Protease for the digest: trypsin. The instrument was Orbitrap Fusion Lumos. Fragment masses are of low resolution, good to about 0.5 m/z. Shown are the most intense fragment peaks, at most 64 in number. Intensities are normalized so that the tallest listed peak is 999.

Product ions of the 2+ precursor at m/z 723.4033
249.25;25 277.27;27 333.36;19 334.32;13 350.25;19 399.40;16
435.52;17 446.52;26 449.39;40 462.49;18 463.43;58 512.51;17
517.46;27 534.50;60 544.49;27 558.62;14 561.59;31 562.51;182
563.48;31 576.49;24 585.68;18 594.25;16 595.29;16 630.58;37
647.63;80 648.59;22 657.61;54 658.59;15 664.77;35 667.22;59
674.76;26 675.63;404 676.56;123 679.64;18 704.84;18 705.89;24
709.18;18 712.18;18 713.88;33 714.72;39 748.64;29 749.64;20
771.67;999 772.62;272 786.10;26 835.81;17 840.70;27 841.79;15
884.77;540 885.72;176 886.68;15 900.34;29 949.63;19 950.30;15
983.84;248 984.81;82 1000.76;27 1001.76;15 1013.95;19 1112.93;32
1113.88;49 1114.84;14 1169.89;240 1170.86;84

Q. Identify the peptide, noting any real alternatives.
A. IYGEVLPLDISAR
Confidence: high
Next best: none found

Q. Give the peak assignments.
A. y4 (446.52), y5 (561.59), y7 (771.67), y8 (884.77), y9 (983.84), y10 (1112.93), y11 (1169.89), y12(2+) (667.22), b2 (277.27), b4 (463.43), b5 (562.51), b6 (675.63), b9 (1000.76), b10 (1113.88), a5 (534.50), a6 (647.63), p-H2O(2+) (714.72), b5+i (563.48), b6+i (676.56), y9+i (984.81), b9+i (1001.76), b10+i (1114.84), y11+i (1170.86)

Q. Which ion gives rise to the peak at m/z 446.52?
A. Peak at m/z 446.52, assigned y4: the last 4 residues (ISAR), charge 1+.